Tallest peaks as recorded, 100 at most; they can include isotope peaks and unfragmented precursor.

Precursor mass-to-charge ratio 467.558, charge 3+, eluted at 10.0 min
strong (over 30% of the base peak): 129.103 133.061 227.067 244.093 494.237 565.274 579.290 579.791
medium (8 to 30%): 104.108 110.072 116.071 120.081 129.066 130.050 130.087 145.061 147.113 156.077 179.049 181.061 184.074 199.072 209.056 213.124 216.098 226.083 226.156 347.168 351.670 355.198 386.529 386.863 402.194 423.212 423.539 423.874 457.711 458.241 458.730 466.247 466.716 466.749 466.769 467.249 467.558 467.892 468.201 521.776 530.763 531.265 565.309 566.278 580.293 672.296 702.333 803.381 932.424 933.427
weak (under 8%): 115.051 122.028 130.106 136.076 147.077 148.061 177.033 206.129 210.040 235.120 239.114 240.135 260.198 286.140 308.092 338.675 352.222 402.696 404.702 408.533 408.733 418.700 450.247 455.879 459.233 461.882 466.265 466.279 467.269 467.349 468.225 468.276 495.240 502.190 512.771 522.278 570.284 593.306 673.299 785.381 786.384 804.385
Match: DQPKETHAFGRD (99%)
Formula: C59H89N19O21; Share of listed intensity explained: 50%; Observed mass: 1399.652 Da; Residues the ladder does not order: D1-Q2, G10-D12
Explained peaks: 347.168 [y3]; 494.237 [y4]; 565.274 [y5]; 702.333 [y6]; 351.670 [y6^2]; 803.381 [y7]; 402.194 [y7^2]; 932.424 [y8]; 530.763 [y9^2]; 579.290 [y10^2]; 386.529 [y10^3]; 244.093 [b2]; 418.700 [b7^2]; 457.711 [y8-H2O^2]; 570.284 [y10-H2O^2]; 226.083 [b2-H2O]; 227.067 [b2-NH3]; 216.098 [a2]; 461.882 [precursor-NH3^3]; 467.558 [precursor^3]; 226.156 [int PK]; 239.114 [int TH]; 355.198 [int PKE]; 593.306 [int PKETH]; 110.072 [imm. H]; 120.081 [imm. F]; 386.863 [y10^3 M+1]; 402.696 [y7^2 M+1]; 467.892 [precursor^3 M+1]; 468.225 [precursor^3 M+2]; 495.240 [y4 M+1]; 531.265 [y9^2 M+1]; 566.278 [y5 M+1]; 579.791 [y10^2 M+1]; 580.293 [y10^2 M+2]; 804.385 [y7 M+1]; 933.427 [y8 M+1]

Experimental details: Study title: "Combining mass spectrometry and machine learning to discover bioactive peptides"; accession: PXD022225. The sample analysed here came from Mus musculus. Sample details: material: liver; strain: C57BL/KS; genotype: Lepr db/+; health: lean control; time: age 15 weeks. Keep in mind that nobody digested this sample with a protease before measuring it. Fragmented using HCD.